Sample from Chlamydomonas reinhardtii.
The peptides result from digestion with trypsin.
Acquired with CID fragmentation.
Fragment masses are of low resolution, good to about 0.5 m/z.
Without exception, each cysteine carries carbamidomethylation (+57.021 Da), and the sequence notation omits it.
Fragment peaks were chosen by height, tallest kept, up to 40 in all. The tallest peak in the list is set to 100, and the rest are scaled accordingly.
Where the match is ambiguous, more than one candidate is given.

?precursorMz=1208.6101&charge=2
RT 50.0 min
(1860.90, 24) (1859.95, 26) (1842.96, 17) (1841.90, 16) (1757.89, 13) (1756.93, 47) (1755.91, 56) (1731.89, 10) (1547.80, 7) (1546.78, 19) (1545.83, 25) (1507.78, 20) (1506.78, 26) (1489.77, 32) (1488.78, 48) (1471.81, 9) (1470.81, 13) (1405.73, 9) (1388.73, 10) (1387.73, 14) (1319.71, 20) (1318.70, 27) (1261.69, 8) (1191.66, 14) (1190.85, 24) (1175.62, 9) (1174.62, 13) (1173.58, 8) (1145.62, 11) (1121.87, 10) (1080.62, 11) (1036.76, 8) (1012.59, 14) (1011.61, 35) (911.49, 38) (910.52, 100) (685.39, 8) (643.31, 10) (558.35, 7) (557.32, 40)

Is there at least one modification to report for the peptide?
Negative.

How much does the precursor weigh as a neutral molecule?
From (m/z − 1.00728) × 2 we get 2415.206 Da.

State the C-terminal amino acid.
R, arginine.

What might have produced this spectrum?
SSLGGTGTPLGGLGSYTPQQPGDLR (prob. 99%)

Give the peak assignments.
y5 at 557.32, y5 isotope at 558.35, b8-H2O at 643.31, y6 at 685.39, y8 at 910.52, y8 isotope at 911.49, y9 at 1011.61, y9 isotope at 1012.59, y21++ at 1036.76, b13-H2O at 1080.62, y23++ at 1121.87, y10 at 1174.62, y10 isotope at 1175.62, y11 at 1261.69, y12 at 1318.70, y12 isotope at 1319.71, b16-H2O at 1387.73, b16-H2O isotope at 1388.73, b16 at 1405.73, y14-H2O at 1470.81, y14-H2O isotope at 1471.81, y14 at 1488.78, y14 isotope at 1489.77, b17 at 1506.78, b17 isotope at 1507.78, y15 at 1545.83, y15 isotope at 1546.78, b19 at 1731.89, y17 at 1755.91, y17 isotope at 1756.93, b20-H2O at 1841.90, b20 at 1859.95, b20 isotope at 1860.90

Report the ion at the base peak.
m/z: 910.52 | Ion: y8 | Description: the last 8 residues (PQQPGDLR), charge 1+

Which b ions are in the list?
b16, b17, b19 and b20.

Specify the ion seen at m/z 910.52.
It is y8 at m/z 910.52: the last 8 residues (PQQPGDLR), charge 1+.

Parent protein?
Ankyrin repeat domain-containing protein 54 (CHLRE_16g682450v5, A0A2K3CUY8), residues 499 to 523.